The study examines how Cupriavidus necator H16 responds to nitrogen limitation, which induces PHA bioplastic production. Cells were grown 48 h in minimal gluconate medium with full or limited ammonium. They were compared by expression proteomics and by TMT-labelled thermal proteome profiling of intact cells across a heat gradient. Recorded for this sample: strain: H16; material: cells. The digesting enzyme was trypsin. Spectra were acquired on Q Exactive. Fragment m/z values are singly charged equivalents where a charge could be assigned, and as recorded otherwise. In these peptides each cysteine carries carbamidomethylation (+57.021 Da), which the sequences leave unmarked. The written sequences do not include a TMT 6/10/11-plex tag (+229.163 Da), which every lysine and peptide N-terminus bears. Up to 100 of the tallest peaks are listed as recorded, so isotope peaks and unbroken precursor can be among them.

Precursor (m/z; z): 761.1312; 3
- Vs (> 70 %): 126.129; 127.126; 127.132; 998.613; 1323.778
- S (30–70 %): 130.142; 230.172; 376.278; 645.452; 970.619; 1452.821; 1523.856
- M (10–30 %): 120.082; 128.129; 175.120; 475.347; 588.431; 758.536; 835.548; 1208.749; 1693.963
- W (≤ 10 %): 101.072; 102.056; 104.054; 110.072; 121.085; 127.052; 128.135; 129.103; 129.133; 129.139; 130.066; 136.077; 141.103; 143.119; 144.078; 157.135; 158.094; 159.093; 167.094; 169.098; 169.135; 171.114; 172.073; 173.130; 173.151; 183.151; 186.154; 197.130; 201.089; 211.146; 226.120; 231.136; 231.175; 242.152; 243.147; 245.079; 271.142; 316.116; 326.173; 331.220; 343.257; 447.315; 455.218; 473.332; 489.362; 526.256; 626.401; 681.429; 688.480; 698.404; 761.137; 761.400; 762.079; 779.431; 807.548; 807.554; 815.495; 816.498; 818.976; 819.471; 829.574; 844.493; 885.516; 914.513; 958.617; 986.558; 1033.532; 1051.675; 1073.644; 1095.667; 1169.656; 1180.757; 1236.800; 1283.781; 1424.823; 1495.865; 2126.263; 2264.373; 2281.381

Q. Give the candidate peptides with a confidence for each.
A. TKFYPIDEALGLVK
Probability: 99%
Alternative assignments: -

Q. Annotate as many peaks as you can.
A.
m/z 102.056: E immonium
m/z 120.082: F immonium
m/z 121.085: F immonium 13C
m/z 126.129: reporter ion
m/z 127.126: reporter ion
m/z 127.132: reporter ion
m/z 128.129: reporter ion
m/z 128.135: reporter ion
m/z 129.133: reporter ion
m/z 129.139: reporter ion
m/z 130.142: reporter ion
m/z 136.077: Y immonium
m/z 143.119: int(LG-28)
m/z 171.114: int(LG)
m/z 183.151: int(PI-28)
m/z 201.089: int(EA)
m/z 211.146: int(PI)
m/z 230.172: intact tag
m/z 231.175: intact tag 13C
m/z 242.152: int(ALG)
m/z 245.079: int(DE)
m/z 316.116: int(DEA)
m/z 326.173: int(PID)
m/z 331.220: b1
m/z 376.278: y1
m/z 455.218: int(PIDE)
m/z 475.347: y2
m/z 526.256: int(PIDEA)
m/z 588.431: y3
m/z 645.452: y4
m/z 688.480: b2
m/z 758.536: y5
m/z 761.137: p(3+)
m/z 807.548: a3
m/z 818.976: b10(2+)
m/z 819.471: b10(2+) 13C
m/z 829.574: y6
m/z 835.548: b3
m/z 958.617: y7
m/z 970.619: a4
m/z 998.613: b4
m/z 1073.644: y8
m/z 1095.667: b5
m/z 1180.757: a6
m/z 1208.749: b6
m/z 1283.781: y10
m/z 1323.778: b7
m/z 1424.823: a8
m/z 1452.821: b8
m/z 1495.865: a9
m/z 1523.856: b9
m/z 1693.963: b11
m/z 2281.381: p

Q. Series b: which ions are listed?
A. b1, b2, b3, b4, b5, b6, b7, b8, b9, b10 and b11.

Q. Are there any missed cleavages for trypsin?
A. Missed cleavages: 1; C-terminal to K2.

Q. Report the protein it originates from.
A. Large ribosomal subunit protein uL1 (rplA, Q0K603), residues 18 to 31.

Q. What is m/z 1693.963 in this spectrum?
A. The signal at m/z 1693.963 is annotated b11: the first 11 residues (TKFYPIDEALG), charge 1+.